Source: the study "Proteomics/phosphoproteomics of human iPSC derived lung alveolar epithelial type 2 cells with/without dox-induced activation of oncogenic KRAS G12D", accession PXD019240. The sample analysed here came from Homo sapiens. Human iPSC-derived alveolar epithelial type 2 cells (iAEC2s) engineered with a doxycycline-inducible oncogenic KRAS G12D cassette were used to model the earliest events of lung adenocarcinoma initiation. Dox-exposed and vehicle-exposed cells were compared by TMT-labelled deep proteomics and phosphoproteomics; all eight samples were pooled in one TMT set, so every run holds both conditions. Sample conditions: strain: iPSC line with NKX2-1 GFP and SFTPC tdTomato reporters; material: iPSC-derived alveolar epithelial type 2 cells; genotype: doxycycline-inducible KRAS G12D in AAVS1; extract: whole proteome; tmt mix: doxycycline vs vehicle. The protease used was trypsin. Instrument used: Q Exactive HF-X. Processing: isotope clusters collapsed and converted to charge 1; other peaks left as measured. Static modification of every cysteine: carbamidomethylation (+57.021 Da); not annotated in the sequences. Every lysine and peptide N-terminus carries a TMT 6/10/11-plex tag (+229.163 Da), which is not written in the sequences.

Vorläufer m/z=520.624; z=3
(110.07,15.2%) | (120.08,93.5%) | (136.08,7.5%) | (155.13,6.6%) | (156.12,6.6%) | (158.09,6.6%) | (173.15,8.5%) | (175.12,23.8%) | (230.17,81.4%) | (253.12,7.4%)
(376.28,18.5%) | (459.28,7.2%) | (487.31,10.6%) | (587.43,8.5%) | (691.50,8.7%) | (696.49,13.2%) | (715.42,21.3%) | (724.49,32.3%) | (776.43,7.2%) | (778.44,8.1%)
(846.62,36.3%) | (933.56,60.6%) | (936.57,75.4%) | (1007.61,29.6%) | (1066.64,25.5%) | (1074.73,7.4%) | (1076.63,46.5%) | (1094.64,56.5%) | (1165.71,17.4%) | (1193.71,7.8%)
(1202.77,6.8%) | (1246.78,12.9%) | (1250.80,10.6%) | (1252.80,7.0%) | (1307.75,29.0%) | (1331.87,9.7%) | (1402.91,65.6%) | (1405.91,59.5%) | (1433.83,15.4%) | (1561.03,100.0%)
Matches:
1. KHPDASVNFS (prob. 99%)
Modified residues: only the fixed ones; Molecular formula: C64[13C]8H112N16[15N]2O20; Theoretical neutral mass: 1558.8509 Da; Bonds covered: 7 of 9; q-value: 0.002; Protein: High mobility group protein B1 (HMGB1, P09429); Species: Homo sapiens; Neutral mass: 1558.850 Da
Peak assignments:
120.08: F immonium
230.17: intact tag
936.57: b4
1094.64: b6
1076.63: b6-H2O
724.49: b2
1007.61: b5
1307.75: b8
1066.64: a6
1165.71: a7
110.07: H immonium
696.49: a2
587.43: b1
1193.71: b7
253.12: y2